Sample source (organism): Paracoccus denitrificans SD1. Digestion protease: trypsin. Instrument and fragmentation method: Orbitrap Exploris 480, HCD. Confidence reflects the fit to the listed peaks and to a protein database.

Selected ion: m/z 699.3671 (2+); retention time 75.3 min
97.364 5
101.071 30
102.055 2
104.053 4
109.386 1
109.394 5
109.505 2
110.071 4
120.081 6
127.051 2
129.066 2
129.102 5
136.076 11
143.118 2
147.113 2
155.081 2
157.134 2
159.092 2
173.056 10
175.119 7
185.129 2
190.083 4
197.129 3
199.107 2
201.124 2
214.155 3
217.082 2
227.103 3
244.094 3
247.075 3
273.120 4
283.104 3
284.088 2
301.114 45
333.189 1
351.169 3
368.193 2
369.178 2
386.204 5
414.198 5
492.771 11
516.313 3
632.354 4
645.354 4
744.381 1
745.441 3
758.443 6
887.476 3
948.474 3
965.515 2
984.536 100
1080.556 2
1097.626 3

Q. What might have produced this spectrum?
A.
1. GDQIPEIEELVR (confidence 99%)

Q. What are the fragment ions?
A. 101.071 = imm. Q | 102.055 = imm. E | 173.056 = b2+ | 175.119 = y1+ | 199.107 = internal PE-CO | 227.103 = internal PE | 244.094 = internal DQ | 273.120 = a3+ | 283.104 = b3-H2O+ | 284.088 = b3-NH3+ | 301.114 = b3+ | 386.204 = a4+ | 414.198 = b4+ | 492.771 = y8++ | 516.313 = y4+ | 645.354 = y5+ | 758.443 = y6+ | 887.476 = y7+ | 984.536 = y8+ | 1097.626 = y9+